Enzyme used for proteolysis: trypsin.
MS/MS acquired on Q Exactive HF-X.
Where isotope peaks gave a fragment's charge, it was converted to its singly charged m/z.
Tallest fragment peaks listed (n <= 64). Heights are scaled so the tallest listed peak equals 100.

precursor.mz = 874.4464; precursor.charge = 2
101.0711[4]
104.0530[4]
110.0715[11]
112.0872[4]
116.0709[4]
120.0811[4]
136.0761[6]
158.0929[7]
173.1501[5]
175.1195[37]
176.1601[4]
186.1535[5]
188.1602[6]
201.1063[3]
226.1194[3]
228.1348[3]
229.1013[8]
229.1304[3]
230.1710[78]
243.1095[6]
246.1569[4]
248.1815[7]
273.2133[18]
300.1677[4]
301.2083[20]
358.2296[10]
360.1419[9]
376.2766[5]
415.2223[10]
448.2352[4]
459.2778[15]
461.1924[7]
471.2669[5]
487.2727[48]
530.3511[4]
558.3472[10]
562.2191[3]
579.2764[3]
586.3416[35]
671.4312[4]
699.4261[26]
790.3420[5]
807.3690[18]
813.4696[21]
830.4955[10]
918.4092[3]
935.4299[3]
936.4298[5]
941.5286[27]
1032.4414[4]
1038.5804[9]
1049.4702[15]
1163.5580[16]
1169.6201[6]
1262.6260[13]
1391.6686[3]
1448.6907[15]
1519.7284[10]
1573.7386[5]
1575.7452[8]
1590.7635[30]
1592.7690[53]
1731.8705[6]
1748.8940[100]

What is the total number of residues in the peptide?
14 residues in total.

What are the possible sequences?
(tmt)-AGEVINQPMMMAAR
Confidence in the match: very high, 99%

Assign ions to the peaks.
y1 175.1195, y2 246.1569, y4 448.2352, y5 579.2764, y7 807.3690, y8 935.4299, y9 1049.4702, b1 301.2083, b2 358.2296, b3 487.2727, b4 586.3416, b5 699.4261, b6 813.4696, b7 941.5286, b8 1038.5804, b9 1169.6201, y1-NH3 158.0929, y2-NH3 229.1304, y3-NH3 300.1677, y7-NH3 790.3420, y8-NH3 918.4092, y9-NH3 1032.4414, a1 273.2133, a3 459.2778, a4 558.3472, a5 671.4312, int. PM-CO 201.1063, int. QP 226.1194, int. IN 228.1348, int. PM 229.1013, int. NQ 243.1095, int. PMM 360.1419, int. PMMMA 562.2191, immonium Q 101.0711, immonium M 104.0530, immonium R-NH3 112.0872, tag ion 230.1710